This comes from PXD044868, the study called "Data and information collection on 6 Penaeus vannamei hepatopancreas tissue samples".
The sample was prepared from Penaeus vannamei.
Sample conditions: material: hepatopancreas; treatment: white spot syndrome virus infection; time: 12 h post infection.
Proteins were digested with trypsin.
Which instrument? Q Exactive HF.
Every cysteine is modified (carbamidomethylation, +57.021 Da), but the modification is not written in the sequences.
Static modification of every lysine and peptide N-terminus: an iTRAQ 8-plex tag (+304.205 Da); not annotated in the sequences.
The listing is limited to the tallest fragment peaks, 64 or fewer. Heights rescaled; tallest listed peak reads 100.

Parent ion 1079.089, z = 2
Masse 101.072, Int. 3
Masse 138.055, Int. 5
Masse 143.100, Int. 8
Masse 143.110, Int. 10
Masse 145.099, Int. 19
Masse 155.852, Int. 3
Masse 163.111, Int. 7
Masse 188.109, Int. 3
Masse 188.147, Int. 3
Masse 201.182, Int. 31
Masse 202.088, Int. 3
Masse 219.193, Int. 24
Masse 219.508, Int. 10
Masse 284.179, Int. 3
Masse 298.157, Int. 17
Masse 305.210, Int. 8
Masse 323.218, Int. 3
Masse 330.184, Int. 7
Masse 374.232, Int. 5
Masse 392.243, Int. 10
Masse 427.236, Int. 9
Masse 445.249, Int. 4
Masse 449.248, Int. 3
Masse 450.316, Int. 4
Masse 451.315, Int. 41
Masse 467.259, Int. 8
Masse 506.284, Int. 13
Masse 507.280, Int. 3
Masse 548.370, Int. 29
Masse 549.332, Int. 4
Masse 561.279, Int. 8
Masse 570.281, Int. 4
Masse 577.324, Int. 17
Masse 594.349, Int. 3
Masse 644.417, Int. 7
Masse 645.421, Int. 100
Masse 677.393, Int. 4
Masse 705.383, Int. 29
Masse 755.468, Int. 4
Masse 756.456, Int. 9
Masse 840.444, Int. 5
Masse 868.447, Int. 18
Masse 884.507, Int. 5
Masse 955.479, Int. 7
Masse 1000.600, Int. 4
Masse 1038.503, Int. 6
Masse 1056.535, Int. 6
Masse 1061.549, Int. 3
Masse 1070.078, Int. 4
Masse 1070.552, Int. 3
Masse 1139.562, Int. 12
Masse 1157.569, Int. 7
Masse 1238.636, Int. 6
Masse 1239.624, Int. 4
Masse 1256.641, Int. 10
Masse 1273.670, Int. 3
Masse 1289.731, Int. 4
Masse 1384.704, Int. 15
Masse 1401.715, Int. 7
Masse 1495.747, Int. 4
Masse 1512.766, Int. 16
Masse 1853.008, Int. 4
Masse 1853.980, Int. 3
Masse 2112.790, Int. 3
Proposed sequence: SNAQYSTTVQQPPK (firm)
Modified residues: only the fixed ones; Theoretical neutral mass: 2156.1687 Da; Explained intensity: 61%; Cleavages seen: 13 of 13; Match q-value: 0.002; Source protein: BTB domain-containing protein (C7M84_017775, A0A3R7T196); Residues: 247-260
Peak labels: 645.421 (y3), 451.315 (y1), 705.383 (b4), 548.370 (y2), 868.447 (b5), 577.324 (b3), 1512.766 (b11), 1384.704 (b10), 506.284 (b2), 1139.562 (b8-H2O), 392.243 (b1), 1256.641 (b9), 756.456 (y4-NH3), 305.210 (tag ion), 1157.569 (b8), 955.479 (b6), 1238.636 (b9-H2O), 1056.535 (b7), 1038.503 (b7-H2O), 884.507 (y5-NH3), 1239.624 (b9-NH3), 1289.731 (y9), 1070.078 (precursor-H2O(2+)), 755.468 (y4-H2O), 549.332 (a3), 1000.600 (y6), 1495.747 (b11-NH3), 101.072 (imm(Q))